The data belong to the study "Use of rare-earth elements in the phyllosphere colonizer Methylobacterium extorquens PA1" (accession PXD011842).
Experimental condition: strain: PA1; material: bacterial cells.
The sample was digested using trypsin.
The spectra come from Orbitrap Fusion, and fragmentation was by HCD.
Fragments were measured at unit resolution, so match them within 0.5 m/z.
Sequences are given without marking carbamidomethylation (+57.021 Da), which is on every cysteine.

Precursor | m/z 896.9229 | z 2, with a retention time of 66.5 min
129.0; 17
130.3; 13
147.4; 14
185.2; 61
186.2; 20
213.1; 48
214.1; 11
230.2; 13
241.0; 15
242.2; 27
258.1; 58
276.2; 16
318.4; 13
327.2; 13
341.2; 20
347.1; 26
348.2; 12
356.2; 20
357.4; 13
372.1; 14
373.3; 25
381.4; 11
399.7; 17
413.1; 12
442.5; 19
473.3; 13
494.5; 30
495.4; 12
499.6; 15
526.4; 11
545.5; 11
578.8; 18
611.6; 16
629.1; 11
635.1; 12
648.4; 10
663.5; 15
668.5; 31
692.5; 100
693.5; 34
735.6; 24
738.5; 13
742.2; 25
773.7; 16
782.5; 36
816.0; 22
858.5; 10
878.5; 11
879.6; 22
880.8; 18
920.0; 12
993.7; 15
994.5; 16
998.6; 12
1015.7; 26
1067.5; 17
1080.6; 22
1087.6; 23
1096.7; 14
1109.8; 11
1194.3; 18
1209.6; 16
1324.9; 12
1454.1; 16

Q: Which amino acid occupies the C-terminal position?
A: The residue is lysine (K).

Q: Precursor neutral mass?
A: 1791.831 Da, obtained as 2 × (m/z − 1.00728).

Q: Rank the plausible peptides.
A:
- VIQEDGASDWPTFAEK (prob. 0.99)

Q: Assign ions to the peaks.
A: {"y2": 276.2, "y3": 347.1, "y4": 494.5, "y6": 692.5, "y7": 878.5, "y8": 993.7, "y9": 1080.6, "b2": 213.1, "b3": 341.2, "y2-H2O": 258.1, "b8-H2O": 782.5, "a2": 185.2, "y4 isotope": 495.4, "y6 isotope": 693.5}

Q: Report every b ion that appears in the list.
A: b2 and b3.

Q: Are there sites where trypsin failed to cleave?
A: Missed sites: 0.

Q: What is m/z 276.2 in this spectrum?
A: m/z 276.2 is y2: the last 2 residues (EK), charge 1+.